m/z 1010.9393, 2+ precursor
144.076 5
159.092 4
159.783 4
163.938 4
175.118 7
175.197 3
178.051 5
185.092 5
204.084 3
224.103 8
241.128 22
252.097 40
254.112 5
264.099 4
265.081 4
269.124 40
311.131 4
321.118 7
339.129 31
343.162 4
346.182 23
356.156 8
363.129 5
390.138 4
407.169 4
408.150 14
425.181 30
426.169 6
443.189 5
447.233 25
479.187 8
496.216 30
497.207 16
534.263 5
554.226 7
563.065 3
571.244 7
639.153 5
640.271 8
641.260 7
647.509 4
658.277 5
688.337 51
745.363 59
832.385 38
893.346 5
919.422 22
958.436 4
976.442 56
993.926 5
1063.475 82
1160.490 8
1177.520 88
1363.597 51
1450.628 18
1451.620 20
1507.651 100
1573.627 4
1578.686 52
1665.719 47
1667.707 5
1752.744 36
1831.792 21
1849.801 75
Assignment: [Carbamidomethyl]-NPSSAGSWNSGSSGPGSTGNR
Confidence: 35%
What each peak is:
1507.651 y16
1177.520 y13
1063.475 y12
1849.801 y20
745.363 y8
976.442 y11
1578.686 y17
688.337 y7
1363.597 y14
1665.719 y18
252.097 b2-NH3
269.124 b2
832.385 y9
1752.744 y19
339.129 b3-NH3
496.216 b5-H2O
425.181 b4-H2O
447.233 y4
346.182 y3
241.128 a2
919.422 y10
1831.792 y20-H2O
1451.620 y15 13C
1450.628 y15
1160.490 y13-NH3
356.156 b3
640.271 b7-H2O
175.118 y1
571.244 b6
144.076 a1
534.263 y5
185.092 int(PS)
443.189 b4
658.277 b7
159.092 immonium W
958.436 y11-H2O
343.162 int(PSSA)

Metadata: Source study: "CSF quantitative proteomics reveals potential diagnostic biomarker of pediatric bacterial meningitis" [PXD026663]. The sample was taken from Homo sapiens. Recorded for this sample: material: cerebrospinal fluid. Proteins were cut into peptides with trypsin. The measurements were made on Q Exactive. The peak lists were processed by MaxQuant, which moves fragments of known charge to their 1+ m/z.